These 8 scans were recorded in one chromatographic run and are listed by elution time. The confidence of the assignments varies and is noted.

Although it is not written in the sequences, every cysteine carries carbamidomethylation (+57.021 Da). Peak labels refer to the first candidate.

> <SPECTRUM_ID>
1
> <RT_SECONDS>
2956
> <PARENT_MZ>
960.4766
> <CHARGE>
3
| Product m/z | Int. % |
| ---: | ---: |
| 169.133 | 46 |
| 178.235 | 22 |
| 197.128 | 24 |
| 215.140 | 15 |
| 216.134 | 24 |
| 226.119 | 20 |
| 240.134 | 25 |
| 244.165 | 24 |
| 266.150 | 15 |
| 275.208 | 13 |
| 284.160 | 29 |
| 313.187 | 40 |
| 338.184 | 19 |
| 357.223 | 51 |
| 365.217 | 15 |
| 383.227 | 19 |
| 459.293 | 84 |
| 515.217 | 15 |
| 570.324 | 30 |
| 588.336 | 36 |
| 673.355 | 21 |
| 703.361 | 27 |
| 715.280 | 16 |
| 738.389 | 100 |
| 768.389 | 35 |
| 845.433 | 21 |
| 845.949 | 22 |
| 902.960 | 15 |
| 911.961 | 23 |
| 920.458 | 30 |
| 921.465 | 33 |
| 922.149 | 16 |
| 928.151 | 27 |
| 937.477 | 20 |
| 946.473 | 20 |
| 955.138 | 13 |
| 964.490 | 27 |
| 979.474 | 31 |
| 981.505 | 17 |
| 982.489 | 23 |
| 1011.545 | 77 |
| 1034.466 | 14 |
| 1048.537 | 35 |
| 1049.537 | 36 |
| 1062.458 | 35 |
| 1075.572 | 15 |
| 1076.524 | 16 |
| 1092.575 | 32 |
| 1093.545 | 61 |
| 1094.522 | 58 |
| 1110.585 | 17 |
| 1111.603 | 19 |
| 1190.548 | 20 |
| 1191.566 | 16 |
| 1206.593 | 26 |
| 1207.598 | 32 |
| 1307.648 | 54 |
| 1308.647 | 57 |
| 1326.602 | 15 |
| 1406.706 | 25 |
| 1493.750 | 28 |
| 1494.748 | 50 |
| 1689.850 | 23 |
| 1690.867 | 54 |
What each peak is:
275.21: y2 +KK
459.29: y4 +PS
588.34: y5 +E
703.36: y6 +D
979.47: y8 +FE
1206.59: y10 +IN
1307.65: y11 +T
1406.71: y12 +V
1493.75: y13 +S
1689.85: y15 +PV
845.43: y15^2+
357.22: b3 +VTR
1062.46: b9
1190.55: b10 +K
570.32: y5-H2O
738.39: b7-H3PO4
964.49: b9-H3PO4
1092.58: b10-H3PO4
1034.47: a9
266.15: int(PVS-H2O)
284.16: int(PVS)
313.19: int(PSK)
383.23: int(PVSV)
1207.60: y10 iso1
1308.65: y11 iso1
Hits:
1) VTRPNTS(ph)PEKPVSVTINFEDEPSKK 0.70
2) VTRPNT(ph)SPEKPVSVTINFEDEPSKK 0.25
These differ only in where the modification sits.

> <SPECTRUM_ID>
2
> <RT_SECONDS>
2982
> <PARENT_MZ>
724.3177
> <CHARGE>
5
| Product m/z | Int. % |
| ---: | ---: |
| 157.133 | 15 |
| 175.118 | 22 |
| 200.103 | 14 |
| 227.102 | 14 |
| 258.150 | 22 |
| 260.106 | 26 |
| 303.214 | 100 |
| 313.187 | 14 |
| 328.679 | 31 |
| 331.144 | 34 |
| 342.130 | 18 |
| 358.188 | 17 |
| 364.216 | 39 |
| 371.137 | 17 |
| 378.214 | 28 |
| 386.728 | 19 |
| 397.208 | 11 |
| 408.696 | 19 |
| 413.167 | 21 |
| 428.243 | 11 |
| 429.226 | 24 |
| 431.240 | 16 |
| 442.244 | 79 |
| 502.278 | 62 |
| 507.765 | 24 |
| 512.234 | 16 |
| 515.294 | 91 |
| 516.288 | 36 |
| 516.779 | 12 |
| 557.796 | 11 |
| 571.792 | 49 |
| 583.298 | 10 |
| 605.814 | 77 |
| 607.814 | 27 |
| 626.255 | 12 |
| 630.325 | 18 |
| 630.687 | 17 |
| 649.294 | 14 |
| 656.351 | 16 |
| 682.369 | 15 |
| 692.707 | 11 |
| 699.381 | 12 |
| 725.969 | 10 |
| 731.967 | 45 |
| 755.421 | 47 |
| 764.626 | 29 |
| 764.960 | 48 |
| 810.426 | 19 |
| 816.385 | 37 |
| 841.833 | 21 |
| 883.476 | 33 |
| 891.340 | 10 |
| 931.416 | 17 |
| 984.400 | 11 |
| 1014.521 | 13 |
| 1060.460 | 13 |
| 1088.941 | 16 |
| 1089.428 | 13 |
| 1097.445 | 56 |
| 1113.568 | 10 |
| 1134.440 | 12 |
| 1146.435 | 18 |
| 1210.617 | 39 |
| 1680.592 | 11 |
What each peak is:
175.12: y1 +R
303.21: y2 +K
515.29: y4 +PD
258.15: y4^2+
630.33: y5 +D
816.39: y7 +GE
408.70: y7^2+
931.42: y8 +D
1060.46: y9 +E
841.83: y15-H2O^2+
984.40: y18-H2O^2+
1097.45: y20-H2O^2+
431.24: b4-CH4SO
502.28: b5-CH4SO
656.35: b7-CH4SO
755.42: b8-CH4SO
883.48: b9-CH4SO
313.19: int(QAI)
342.13: int(PED)
413.17: int(PEDA)
512.23: int(PEDAV)
649.29: int(PEDAVH)
Hits:
1) M(ox)LPHAPGVQM(ox)QAIPEDAVHEDSGDEDGEDPDKR 0.55

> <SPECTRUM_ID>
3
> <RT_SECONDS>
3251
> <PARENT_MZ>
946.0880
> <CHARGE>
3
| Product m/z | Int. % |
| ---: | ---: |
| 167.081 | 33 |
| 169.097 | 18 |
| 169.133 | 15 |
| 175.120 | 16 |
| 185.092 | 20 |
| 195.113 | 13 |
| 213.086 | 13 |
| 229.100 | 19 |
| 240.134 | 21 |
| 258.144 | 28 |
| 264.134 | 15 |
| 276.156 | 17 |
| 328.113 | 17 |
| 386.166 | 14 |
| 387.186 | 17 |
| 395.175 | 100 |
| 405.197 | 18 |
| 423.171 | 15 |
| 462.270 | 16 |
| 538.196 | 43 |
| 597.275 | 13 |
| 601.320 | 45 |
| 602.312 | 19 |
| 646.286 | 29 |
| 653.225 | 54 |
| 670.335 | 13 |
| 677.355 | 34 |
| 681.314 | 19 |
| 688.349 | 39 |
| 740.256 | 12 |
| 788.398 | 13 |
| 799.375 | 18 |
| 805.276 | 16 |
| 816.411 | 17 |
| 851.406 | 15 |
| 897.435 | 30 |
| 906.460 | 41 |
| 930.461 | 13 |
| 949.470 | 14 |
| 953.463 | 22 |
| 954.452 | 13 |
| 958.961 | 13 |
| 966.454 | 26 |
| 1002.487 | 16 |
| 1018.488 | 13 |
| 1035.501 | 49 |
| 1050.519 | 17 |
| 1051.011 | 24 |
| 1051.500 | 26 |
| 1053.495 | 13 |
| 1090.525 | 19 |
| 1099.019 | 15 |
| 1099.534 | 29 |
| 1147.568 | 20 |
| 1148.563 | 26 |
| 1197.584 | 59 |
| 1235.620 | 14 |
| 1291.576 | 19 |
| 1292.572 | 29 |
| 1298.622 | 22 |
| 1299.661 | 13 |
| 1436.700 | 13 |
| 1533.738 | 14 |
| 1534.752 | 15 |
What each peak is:
175.12: y1 +R
462.27: y4 +SLS
677.36: y6 +SQ
906.46: y8 +TQ
1035.50: y9 +E
1235.62: y11 +SL
1436.70: y13 +SN
1533.74: y14 +P
954.45: y18^2+
788.40: y7-NH3
1018.49: y9-NH3
1534.75: y14 iso1
Hits:
1) S(ph)QSSEGVSSLSSSPSNSLETQSQSLSR 0.60
2) SQS(ph)SEGVSSLSSSPSNSLETQSQSLSR 0.10
3) SQSS(ph)EGVSSLSSSPSNSLETQSQSLSR 0.10
These differ only in where the modification sits.

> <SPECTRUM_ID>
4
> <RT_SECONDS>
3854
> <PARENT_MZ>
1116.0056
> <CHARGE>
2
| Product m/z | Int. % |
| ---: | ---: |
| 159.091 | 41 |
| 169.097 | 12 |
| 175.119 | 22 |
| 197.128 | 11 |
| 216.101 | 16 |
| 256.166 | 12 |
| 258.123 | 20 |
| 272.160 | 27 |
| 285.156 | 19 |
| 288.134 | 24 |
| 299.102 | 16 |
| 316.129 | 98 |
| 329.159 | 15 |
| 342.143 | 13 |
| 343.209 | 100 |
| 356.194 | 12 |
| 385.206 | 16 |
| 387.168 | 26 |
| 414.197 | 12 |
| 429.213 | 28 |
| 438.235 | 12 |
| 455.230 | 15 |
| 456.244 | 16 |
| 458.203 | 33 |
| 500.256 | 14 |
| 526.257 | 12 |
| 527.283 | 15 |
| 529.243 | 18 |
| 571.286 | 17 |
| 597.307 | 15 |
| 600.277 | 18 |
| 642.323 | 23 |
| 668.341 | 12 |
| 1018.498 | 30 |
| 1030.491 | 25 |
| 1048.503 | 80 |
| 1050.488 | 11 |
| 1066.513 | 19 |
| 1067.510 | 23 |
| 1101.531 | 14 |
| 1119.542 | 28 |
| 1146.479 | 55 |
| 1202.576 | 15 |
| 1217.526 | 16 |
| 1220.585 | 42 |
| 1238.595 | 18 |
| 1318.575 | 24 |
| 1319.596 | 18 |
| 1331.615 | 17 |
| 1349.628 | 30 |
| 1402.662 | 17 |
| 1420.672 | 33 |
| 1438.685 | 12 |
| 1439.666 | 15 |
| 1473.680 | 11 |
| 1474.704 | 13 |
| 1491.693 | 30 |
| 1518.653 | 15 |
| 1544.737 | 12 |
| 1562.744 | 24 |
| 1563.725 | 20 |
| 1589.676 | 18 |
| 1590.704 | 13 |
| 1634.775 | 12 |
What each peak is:
175.12: y1 +R
343.21: y3 +PA
1146.48: y10
1217.53: y11 +A
1318.58: y12 +T
1518.65: y14 +AE
1589.68: y15 +A
316.13: b2 +WE
429.21: b3 +I
500.26: b4 +A
571.29: b5 +A
642.32: b6 +A
1634.78: b16
1048.50: y10-H3PO4
1119.54: y11-H3PO4
1220.59: y12-H3PO4
1349.63: y13-H3PO4
1420.67: y14-H3PO4
1491.69: y15-H3PO4
1562.74: y16-H3PO4
1067.51: b11-H2O
288.13: a2
169.10: int(AP)
256.17: int(IAA)
285.16: int(AAAA)
385.21: int(EIAA)
159.09: imm W
Hits:
1) WEIAAAAAETAPTSTYSS(ph)PAR 0.85
2) WEIAAAAAETAPTSTYS(ph)SPAR 0.05
These differ only in where the modification sits.
Modified residues: phosphorylation on S18
Chemical formula: C94H144N25O36P
Explained intensity: 58%
Cleavages seen: 12 of 20

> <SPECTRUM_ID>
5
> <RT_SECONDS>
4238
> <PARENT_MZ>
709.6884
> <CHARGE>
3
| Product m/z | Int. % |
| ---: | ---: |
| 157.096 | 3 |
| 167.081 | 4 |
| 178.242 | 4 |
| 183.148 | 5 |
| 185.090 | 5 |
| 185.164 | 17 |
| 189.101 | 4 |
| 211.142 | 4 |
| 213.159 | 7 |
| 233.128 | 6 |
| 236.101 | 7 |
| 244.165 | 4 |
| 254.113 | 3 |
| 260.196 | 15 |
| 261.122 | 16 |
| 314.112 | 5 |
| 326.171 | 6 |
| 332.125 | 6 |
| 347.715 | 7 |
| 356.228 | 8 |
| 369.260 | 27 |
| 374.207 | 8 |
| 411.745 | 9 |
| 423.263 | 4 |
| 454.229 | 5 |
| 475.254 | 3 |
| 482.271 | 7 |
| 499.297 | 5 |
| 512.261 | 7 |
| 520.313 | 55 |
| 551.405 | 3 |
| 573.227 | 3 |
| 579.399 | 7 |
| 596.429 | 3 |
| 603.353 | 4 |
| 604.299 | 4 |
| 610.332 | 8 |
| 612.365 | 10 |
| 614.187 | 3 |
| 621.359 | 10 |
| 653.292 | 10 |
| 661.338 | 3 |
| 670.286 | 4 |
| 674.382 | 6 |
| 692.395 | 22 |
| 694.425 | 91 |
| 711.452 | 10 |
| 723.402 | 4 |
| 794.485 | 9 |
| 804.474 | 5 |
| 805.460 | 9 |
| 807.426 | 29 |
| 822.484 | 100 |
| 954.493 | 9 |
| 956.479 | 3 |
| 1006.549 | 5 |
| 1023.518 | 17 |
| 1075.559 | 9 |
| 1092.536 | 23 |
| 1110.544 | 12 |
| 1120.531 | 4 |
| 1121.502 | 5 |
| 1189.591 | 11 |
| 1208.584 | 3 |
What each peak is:
260.20: y2 +IK
423.26: y3 +Y
520.31: y4 +P
621.36: y5 +T
692.40: y6 +A
807.43: y7 +D
954.49: y8 +F
1121.50: y9 +S(ph)
653.29: y11^2+ +PS
213.16: b2 +VI
369.26: b3 +R
579.40: b5 +PL
694.43: b6 +D
347.72: b6^2+
822.48: b7 +Q
411.75: b7^2+
603.35: y5-H2O
674.38: y6-H2O
1023.52: y9-H3PO4
512.26: y9-H3PO4^2+
1110.54: y10-H3PO4
604.30: y11-H3PO4^2+
804.47: b7-H2O
805.46: b7-NH3
185.16: a2
551.41: a5
794.49: a7
157.10: int(PS-CO)
167.08: int(PS-H2O)
183.15: int(PL-CO)
185.09: int(PS)
211.14: int(PL)
233.13: int(PY-CO)
261.12: int(PY)
326.17: int(PLD)
374.21: int(PYI)
454.23: int(PLDQ)
475.25: int(TPYI)
482.27: int(RPLD)
614.19: int(PSS(ph)FD)
Hits:
1) VIRPLDQPSS(ph)FDATPYIK 0.90
2) VIRPLDQPS(ph)SFDATPYIK 0.10
These differ only in where the modification sits.
Modified residues: phosphorylation on S10
Chemical formula: C94H148N23O31P
Explained intensity: 79%
Cleavages seen: 13 of 17
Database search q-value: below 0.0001

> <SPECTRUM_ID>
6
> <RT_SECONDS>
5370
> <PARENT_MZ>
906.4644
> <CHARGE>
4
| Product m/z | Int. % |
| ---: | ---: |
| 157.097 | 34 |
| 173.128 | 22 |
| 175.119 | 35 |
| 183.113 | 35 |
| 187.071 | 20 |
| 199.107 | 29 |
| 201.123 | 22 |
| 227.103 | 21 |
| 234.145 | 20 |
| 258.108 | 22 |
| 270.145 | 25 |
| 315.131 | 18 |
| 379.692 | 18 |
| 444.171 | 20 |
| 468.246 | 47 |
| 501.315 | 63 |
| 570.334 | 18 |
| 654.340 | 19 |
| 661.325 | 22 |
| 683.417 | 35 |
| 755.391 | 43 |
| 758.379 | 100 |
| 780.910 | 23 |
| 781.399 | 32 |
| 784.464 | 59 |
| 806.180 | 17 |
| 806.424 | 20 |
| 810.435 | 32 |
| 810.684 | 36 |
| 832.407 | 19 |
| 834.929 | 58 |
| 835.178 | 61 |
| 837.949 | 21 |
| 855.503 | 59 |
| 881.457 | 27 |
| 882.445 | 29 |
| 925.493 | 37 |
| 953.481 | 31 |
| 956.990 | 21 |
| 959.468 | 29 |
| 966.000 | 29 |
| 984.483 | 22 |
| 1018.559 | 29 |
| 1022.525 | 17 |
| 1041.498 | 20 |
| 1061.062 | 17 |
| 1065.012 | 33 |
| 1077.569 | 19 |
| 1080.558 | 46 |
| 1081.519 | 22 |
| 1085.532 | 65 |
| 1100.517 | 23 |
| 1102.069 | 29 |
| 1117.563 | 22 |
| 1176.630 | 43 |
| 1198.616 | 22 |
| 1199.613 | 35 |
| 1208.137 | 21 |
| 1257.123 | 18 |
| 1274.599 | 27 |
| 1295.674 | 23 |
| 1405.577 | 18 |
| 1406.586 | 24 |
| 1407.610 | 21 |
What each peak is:
175.12: y1 +R
501.32: y4 +PTK
781.40: y6 +LS(ph)
882.45: y7 +T
953.48: y8 +A
1274.60: y11 +GTY
201.12: b2 +VT
810.44: b8
570.33: y5-H3PO4
683.42: y6-H3PO4
784.46: y7-H3PO4
855.50: y8-H3PO4
1018.56: y9-H3PO4
1176.63: y11-H3PO4
1117.56: y20-NH3^2+
183.11: b2-H2O
270.15: b3-H2O
173.13: a2
Hits:
1) VTSPPTVQSTISSSPIHQLSSTIGTYATLS(ph)PTKR 0.90
Modified residues: phosphorylation on S30
Chemical formula: C154H257N42O56P
Explained intensity: 32%
Cleavages seen: 8 of 33
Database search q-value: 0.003
Further peaks fit a co-eluting peptide: ADQELMTYSHDNIICGITSVSFSK (3+), giving b2 187.07, y2 234.15, b3 315.13, b4 444.17, y4 468.25, y7 755.39, y9 925.49, y10 1085.53, y11 1198.62, b12 1405.58

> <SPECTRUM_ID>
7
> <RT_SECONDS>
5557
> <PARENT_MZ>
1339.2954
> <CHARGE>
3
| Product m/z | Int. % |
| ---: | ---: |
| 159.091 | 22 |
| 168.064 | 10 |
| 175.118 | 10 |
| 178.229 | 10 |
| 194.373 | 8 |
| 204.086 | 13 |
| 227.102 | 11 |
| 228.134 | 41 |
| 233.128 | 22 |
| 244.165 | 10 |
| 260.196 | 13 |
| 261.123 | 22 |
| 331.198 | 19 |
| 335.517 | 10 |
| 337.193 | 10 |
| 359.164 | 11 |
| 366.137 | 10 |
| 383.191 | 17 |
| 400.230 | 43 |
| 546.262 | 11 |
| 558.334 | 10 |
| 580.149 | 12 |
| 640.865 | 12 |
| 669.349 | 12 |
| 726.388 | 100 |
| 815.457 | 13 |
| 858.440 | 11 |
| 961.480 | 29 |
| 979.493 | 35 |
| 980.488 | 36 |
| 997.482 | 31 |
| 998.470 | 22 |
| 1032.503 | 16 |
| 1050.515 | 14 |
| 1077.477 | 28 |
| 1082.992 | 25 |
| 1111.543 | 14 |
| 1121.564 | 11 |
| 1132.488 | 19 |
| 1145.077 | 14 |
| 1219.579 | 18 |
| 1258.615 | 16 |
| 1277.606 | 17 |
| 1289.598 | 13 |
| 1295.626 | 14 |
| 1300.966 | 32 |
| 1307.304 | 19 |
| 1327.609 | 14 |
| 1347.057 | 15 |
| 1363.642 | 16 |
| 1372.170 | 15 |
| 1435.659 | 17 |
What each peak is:
175.12: y1 +R
400.23: y4 +PAG
726.39: y8
1077.48: y11 +PSS(ph)
1277.61: y24^2+
261.12: b2 +YP
546.26: b5 +LGD
1363.64: b13
979.49: y11-H3PO4
1050.52: y12-H3PO4
1121.56: y13-H3PO4
1258.62: y14-H3PO4
233.13: a2
383.19: int(PLGD)
980.49: y11-H3PO4 iso1
Hits:
1) YPLGDGCSTLLADVLQTHNTVFQEHAAPSS(ph)PGTAPAGR 0.80
2) YPLGDGCSTLLADVLQTHNTVFQEHAAPS(ph)SPGTAPAGR 0.10
These differ only in where the modification sits.

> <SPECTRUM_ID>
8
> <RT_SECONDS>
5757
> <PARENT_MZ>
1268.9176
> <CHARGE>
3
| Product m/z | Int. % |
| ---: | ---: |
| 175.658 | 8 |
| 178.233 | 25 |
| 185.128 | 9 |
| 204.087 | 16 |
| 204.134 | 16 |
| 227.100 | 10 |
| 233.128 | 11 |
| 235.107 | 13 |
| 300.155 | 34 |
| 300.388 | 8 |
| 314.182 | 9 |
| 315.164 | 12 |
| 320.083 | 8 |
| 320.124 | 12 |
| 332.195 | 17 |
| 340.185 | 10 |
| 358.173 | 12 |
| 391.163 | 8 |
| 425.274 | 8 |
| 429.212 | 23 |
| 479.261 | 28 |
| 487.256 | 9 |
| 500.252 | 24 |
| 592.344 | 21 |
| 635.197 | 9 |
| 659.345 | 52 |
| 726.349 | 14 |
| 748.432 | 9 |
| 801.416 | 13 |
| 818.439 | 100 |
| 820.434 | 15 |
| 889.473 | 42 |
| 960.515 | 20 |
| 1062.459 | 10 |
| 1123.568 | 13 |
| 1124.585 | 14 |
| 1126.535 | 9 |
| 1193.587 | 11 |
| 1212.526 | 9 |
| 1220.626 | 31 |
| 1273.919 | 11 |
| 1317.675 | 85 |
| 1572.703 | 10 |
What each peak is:
204.13: y2 +GK
332.20: y3 +Q
479.26: y4 +F
592.34: y5 +L
818.44: y7 +PE
889.47: y8 +A
960.52: y9 +A
1123.57: y10 +Y
1220.63: y11 +P
1317.68: y12 +P
659.35: y12^2+
185.13: b2 +IA
300.16: b3 +D
314.18: y3-H2O
315.16: y3-NH3
801.42: y7-NH3
429.21: b4-H2O
1212.53: b11-NH3
227.10: int(PE)
235.11: int(FS)
320.12: int(DFG)
340.19: int(PEL)
358.17: int(PPY)
391.16: int(NEF)
487.26: int(PELF)
500.25: int(PPYAA)
Hits:
1) IADFGFSNEFTVGNKLDTFCGS(ph)PPYAAPELFQGK 0.55
2) IADFGFSNEFTVGNKLDT(ph)FCGSPPYAAPELFQGK 0.15
3) IADFGFS(ph)NEFTVGNKLDTFCGSPPYAAPELFQGK 0.10
4) IADFGFSNEFT(ph)VGNKLDTFCGSPPYAAPELFQGK 0.05
These differ only in where the modification sits.

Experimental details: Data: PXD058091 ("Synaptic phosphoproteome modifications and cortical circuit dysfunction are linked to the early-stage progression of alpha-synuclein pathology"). The sample was prepared from Mus musculus. Mice were injected in the cortex or striatum with mouse alpha-synuclein preformed fibrils (PFFs) or monomeric alpha-synuclein as control to model early synucleinopathy. Phosphoproteomics of sensorimotor cortex homogenates 3 months post-injection compares PFF- versus monomer-injected animals for each injection site. Peptides were produced with trypsin as the protease. Measured on Orbitrap Fusion Lumos (HCD).